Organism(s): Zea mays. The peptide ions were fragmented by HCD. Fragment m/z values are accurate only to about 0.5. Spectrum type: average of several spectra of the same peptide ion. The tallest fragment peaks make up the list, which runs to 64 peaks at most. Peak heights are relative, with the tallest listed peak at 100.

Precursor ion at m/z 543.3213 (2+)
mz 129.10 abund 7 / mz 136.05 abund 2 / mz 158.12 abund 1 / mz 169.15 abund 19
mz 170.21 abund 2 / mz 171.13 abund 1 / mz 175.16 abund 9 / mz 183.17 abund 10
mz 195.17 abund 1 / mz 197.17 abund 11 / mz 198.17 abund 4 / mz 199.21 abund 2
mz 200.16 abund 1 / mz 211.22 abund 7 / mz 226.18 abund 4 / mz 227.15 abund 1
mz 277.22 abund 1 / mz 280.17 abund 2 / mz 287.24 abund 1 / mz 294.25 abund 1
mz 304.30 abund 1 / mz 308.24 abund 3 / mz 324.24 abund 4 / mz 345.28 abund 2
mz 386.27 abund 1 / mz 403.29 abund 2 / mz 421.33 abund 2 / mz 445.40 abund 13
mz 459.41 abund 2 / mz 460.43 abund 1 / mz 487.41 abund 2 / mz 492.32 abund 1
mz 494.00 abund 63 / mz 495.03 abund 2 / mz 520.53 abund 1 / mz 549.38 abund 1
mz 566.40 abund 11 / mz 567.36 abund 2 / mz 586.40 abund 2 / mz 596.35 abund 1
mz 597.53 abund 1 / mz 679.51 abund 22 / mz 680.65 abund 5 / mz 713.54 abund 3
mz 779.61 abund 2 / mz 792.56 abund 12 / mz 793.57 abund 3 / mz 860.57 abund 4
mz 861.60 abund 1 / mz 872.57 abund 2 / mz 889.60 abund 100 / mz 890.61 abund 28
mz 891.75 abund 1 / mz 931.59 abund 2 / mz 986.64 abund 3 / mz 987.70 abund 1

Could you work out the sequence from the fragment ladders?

Precursor neutral mass is 1084.628 Da (m/z 543.3213, charge state 2+).

For the y series, read from the C-terminus and start from water plus a proton (19.018):
y1 175.16: +156.14 = R
y3 403.29: +228.13 = possibly D + L/I, or E + V, or M + P, or N + N
y4 566.40: +163.11 = Y
y5 679.51: +113.11 = L/I
y6 792.56: +113.05 = L/I
y7 889.60: +97.04 = P
y8 986.64: +97.04 = P
Between the last y ion and the whole peptide (MH+): 99.00 = V

These singly charged ions give only part of the sequence: VPPLLY<228.13>R. I and L are not distinguished.

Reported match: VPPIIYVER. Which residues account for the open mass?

228.13 = VE (calculated 228.111)
Calculated mass 1084.628 Da; observed 1084.628 Da.

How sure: 0.99
What each peak is: 889.60 (y7); 494.00 (y8^2); 890.61 (y7 M+1); 679.51 (y5); 169.15 (a2); 445.40 (y7^2); 792.56 (y6); 566.40 (y4); 197.17 (b2); 175.16 (y1); 680.65 (y5 M+1); 793.57 (y6 M+1); 986.64 (y8); 872.57 (y7-NH3); 403.29 (y3); 567.36 (y4 M+1); 987.70 (y8 M+1)